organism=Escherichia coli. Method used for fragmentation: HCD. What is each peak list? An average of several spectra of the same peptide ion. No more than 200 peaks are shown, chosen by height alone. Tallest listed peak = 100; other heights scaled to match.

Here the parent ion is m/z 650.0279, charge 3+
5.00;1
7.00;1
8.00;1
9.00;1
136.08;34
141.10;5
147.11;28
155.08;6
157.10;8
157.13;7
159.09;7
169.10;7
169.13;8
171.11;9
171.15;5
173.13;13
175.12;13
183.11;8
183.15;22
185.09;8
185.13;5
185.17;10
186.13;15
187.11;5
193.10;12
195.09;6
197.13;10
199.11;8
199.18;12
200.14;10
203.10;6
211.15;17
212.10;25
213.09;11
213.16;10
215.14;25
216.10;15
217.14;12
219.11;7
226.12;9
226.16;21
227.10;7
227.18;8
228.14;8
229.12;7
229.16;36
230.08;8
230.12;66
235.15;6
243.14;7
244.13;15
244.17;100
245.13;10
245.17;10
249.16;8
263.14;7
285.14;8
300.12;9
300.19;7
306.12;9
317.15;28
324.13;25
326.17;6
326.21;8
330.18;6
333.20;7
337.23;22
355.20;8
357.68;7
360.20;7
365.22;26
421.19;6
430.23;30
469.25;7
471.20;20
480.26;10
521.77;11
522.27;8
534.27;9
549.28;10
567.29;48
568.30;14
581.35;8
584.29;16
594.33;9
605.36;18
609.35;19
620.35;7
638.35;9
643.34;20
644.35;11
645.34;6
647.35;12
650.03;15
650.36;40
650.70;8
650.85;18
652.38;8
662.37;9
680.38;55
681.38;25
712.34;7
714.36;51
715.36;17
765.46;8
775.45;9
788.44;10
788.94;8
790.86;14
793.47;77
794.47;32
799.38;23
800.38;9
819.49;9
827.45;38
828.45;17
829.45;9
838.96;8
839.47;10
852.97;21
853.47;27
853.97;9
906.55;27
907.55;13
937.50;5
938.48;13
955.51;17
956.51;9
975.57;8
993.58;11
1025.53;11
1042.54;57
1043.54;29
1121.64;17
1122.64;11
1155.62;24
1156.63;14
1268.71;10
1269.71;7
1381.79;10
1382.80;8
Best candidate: KGFFSLLLSQLFHGEPK (0.99)
Mods: none
Bonds covered: 15 of 16
Protein: Magnesium and cobalt efflux protein CorC (corC, P0AE78)
Position in protein: 16-32
Taxon: Escherichia coli
Peak identities: y1 (147.11), b2-NH3 (169.10), b2 (186.13), y3(2+) (187.11), internal-HG (195.09), internal-EP-CO (199.11), internal-LL-CO (199.18), internal-SQ (216.10), y2-H2O (226.16), internal-EP (227.10), internal-LL (227.18), y2 (244.17), y2 iso1 (245.17), internal-FH (285.14), internal-HGE-H2O (306.12), internal-HGE (324.13), b3 (333.20), y3-H2O (355.20), y6(2+) (357.68), internal-HGEP (421.19), y4 (430.23), y8-H2O(2+) (469.25), internal-FHGE (471.20), b4 (480.26), y9(2+) (521.77), y9(2+) iso1 (522.27), b5-H2O (549.28), b5 (567.29), b5 iso1 (568.30), precursor(3+) (650.03), a6 (652.38), b6-H2O (662.37), b6 (680.38), b6 iso1 (681.38), y6 (714.36), y6 iso1 (715.36), a7 (765.46), b14(2+) (788.44), b14(2+) iso1 (788.94), b7 (793.47), b7 iso1 (794.47), y7 (827.45), y7 iso1 (828.45), y7 iso2 (829.45), b15(2+) (852.97), b15(2+) iso1 (853.47), b15(2+) iso2 (853.97), b8 (906.55), b8 iso1 (907.55), y8-H2O (937.50), y8-NH3 (938.48), y8 (955.51), y8 iso1 (956.51), b9-H2O (975.57), b9 (993.58), y9 (1042.54), y9 iso1 (1043.54), b10 (1121.64), b10 iso1 (1122.64), y10 (1155.62), y10 iso1 (1156.63), y11 (1268.71), y11 iso1 (1269.71), b12 (1381.79), b12 iso1 (1382.80)